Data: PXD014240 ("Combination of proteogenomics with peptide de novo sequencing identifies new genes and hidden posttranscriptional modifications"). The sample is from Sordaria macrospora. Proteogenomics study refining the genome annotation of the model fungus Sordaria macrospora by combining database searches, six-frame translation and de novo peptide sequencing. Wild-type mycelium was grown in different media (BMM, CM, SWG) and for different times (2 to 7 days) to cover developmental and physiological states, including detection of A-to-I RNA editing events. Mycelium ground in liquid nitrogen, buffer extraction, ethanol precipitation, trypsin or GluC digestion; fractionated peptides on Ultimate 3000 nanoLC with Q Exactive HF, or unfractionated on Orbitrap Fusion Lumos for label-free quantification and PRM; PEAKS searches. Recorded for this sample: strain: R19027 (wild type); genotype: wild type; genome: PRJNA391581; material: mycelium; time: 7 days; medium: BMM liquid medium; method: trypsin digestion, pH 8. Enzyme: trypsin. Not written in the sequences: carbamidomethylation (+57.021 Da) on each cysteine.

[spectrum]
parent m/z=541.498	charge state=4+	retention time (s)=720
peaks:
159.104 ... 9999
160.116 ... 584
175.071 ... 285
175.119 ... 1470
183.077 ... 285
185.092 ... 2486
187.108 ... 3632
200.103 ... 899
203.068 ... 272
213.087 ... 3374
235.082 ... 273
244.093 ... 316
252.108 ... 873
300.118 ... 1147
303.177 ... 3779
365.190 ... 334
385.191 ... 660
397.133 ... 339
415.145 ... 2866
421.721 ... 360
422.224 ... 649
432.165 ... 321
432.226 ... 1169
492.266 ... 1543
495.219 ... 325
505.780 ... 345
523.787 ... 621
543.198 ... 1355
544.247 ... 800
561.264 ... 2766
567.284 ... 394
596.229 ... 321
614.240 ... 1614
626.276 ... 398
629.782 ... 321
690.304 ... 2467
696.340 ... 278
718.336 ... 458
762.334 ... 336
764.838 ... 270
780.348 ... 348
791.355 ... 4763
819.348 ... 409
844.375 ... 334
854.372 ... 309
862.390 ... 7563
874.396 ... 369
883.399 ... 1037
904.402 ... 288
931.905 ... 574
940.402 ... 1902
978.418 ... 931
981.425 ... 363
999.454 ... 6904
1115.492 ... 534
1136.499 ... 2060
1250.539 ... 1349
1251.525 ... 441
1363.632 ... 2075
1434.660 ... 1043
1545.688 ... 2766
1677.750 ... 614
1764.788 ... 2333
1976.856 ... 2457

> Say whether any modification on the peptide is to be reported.
Nope.

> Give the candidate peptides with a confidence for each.
SVPDSDQALNHHATEEEQR
Probability: 99%

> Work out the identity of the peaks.
mz,ion
175.071,int. DS-CO
175.119,y1
185.092,int. PD-CO
187.108,b2
200.103,int. QA
203.068,int. DS
213.087,int. PD
244.093,int. DQ
252.108,int. NH
300.118,int. PDS
303.177,y2
365.190,int. LNH
415.145,int. PDSD
432.226,y3
561.264,y4
614.240,int. PDSDQA
690.304,y5
791.355,y6
844.375,y7-H2O
862.390,y7
874.396,y15-NH3 2+
931.905,y16-NH3 2+
940.402,y16 2+
981.425,y8-H2O
999.454,y8
1136.499,y9
1250.539,y10
1363.632,y11
1434.660,y12
1545.688,y13-NH3
1677.750,y14
1764.788,y15
1976.856,y17

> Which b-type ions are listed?
b2.

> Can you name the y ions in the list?
y1, y2, y3, y4, y5, y6, y7, y8, y9, y10, y11, y12, y14, y15, y16 and y17.

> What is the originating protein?
Rhodanese domain-containing protein (SMACR_08101, A0A8S8ZSQ4), residues 786 to 804.